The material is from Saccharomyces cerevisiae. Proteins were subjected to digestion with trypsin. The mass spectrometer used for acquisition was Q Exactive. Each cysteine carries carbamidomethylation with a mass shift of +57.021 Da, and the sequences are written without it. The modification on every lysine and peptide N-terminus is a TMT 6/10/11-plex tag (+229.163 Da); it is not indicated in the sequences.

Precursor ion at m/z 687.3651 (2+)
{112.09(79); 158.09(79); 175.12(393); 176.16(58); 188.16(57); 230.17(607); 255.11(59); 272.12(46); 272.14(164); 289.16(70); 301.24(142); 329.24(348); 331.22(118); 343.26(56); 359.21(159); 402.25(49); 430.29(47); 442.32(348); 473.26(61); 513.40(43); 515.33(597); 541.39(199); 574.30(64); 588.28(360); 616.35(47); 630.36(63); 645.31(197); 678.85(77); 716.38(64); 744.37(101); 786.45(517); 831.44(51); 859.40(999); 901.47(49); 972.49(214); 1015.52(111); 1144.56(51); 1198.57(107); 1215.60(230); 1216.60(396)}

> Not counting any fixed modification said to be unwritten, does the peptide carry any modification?
None.

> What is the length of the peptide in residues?
Peptide length = 10 residues.

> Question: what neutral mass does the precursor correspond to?
1372.716 Da, found by subtracting 1.00728 from the m/z and multiplying the difference by 2.

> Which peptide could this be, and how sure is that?
ENDGVDIINR
How sure: almost certain
Other candidates: n/a

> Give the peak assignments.
112.09,R-NH3 immonium
158.09,y1-NH3
175.12,y1
230.17,tag ion
272.12,internal-DGV
272.14,y2-NH3
289.16,y2
331.22,a1
359.21,b1
402.25,y3
473.26,b2
515.33,y4
588.28,b3
630.36,y5
645.31,b4
678.85,precursor-NH3++
716.38,a5
744.37,b5
786.45,y7
859.40,b6
901.47,y8
972.49,b7
1015.52,y9